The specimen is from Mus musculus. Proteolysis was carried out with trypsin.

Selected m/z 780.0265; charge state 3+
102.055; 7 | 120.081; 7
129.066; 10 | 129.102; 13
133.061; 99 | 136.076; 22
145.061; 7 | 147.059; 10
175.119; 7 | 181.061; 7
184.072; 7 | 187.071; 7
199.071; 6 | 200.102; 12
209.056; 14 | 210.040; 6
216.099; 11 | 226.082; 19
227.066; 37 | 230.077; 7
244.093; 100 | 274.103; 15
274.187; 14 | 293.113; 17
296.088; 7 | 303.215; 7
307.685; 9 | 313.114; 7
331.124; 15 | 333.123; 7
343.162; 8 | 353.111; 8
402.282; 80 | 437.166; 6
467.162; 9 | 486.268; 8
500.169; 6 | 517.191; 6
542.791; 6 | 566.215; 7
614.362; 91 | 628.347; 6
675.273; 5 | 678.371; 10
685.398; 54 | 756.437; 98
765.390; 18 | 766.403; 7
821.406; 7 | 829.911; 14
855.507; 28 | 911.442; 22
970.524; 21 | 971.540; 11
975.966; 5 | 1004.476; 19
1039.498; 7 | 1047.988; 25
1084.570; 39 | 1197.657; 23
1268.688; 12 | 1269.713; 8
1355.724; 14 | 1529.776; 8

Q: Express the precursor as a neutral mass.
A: Take the m/z, subtract 1.00728, multiply what remains by 3, and you get 2337.058 Da.

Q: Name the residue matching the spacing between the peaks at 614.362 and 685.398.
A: Gap of 71.036 observed, consistent with residue mass 71.037 for alanine (A).

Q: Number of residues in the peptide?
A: The peptide is 21 residues long.

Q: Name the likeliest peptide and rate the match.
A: DQSGEYEC(+71.04)SALNDVAAPDVRK
Posterior probability: 90%
Close rivals: none

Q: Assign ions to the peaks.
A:
102.055: Imm-E
129.102: y1-H2O
136.076: Imm-Y
145.061: internal-SG
187.071: internal-GE
216.099: a2
226.082: b2-H2O
227.066: b2-NH3
230.077: internal-ND
244.093: b2
274.103: internal-SGE
293.113: internal-EY
303.215: y2
307.685: y5++
313.114: b3-H2O
331.124: b3
333.123: internal-C(+71.04)SA
343.162: internal-LND
402.282: y3
437.166: internal-SGEY
467.162: internal-YEC(+71.04)
500.169: b5-NH3
517.191: b5
542.791: y10++
614.362: y5
678.371: y13++
685.398: y6
756.437: y7
765.390: y14++
821.406: y15-NH3++
829.911: y15++
855.507: y8
911.442: y16++
970.524: y9
975.966: y17++
1004.476: y18++
1047.988: y19++
1084.570: y10
1197.657: y11
1268.688: y12
1355.724: y13
1529.776: y14

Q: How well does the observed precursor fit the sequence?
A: Referenced to the computed m/z of 780.0254, the error is +1.4 ppm.

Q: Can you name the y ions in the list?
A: y2, y3, y5, y6, y7, y8, y9, y10, y11, y12, y13, y14, y15, y16, y17, y18 and y19.

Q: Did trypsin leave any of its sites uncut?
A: Cleavage did not occur after R20; the total is 1.

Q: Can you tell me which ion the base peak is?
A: What appears at m/z 244.093 is b2, namely the first 2 residues (DQ), charge 1+.